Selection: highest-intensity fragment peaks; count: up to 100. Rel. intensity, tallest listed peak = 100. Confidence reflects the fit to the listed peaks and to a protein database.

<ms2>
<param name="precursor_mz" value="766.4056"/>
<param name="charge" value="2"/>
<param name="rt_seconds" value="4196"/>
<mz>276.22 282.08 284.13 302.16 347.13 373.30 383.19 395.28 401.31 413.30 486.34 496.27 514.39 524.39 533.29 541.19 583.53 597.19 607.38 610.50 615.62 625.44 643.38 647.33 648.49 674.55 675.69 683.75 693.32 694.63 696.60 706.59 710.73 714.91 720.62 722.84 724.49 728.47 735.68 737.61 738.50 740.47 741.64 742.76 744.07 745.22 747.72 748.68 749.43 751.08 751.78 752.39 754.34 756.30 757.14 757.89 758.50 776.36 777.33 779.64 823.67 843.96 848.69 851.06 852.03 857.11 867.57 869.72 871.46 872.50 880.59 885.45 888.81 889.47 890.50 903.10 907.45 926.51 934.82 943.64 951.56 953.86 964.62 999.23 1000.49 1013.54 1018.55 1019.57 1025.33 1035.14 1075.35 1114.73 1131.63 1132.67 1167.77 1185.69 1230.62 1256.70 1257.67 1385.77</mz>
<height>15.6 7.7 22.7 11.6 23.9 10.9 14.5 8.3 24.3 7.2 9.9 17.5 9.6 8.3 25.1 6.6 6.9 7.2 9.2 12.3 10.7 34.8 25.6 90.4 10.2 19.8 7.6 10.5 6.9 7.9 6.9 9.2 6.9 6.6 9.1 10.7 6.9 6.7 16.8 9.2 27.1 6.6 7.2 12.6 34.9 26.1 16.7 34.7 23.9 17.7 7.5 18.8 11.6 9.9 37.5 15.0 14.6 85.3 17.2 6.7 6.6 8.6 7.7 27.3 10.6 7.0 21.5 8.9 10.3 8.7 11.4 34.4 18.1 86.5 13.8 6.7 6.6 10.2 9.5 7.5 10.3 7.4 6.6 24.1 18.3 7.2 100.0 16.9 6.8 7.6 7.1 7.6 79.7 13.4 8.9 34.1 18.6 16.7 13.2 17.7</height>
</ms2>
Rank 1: TSLVLELENWAEK - very strong, 99%
Modified residues: none
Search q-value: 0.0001
Species: Trypanosoma brucei
Precursor neutral mass: 1530.797 Da
Residues the ladder does not order: T1-L3
Fragment annotation: 276.22 y2+, 284.13 b3-H2O+, 302.16 b3+, 347.13 y3+, 373.30 a4+, 383.19 b4-H2O+, 401.31 b4+, 486.34 a5+, 496.27 b5-H2O+, 514.39 b5+, 533.29 y4+, 625.44 b6-H2O+, 643.38 b6+, 647.33 y5+, 648.49 y5+ M+1, 728.47 a7+, 738.50 b7-H2O+, 757.14 precursor-H2O++, 776.36 y6+, 777.33 y6+ M+1, 867.57 b8-H2O+, 871.46 y7-H2O+, 885.45 b8+, 889.47 y7+, 890.50 y7+ M+1, 1000.49 y8-H2O+, 1018.55 y8+, 1019.57 y8+ M+1, 1131.63 y9+, 1132.67 y9+ M+1, 1185.69 b10+, 1230.62 y10+, 1256.70 b11+, 1257.67 b11+ M+1, 1385.77 b12+

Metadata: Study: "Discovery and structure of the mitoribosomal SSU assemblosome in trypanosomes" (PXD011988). Sample from Trypanosoma brucei brucei TREU927. Experimental condition: strain: TREU927; material: affinity-purified mitoribosomal small subunit assembly intermediate. For digestion, trypsin was used. Source instrument: LTQ Orbitrap Elite. Low-resolution MS/MS; allow 0.5 m/z on fragment masses.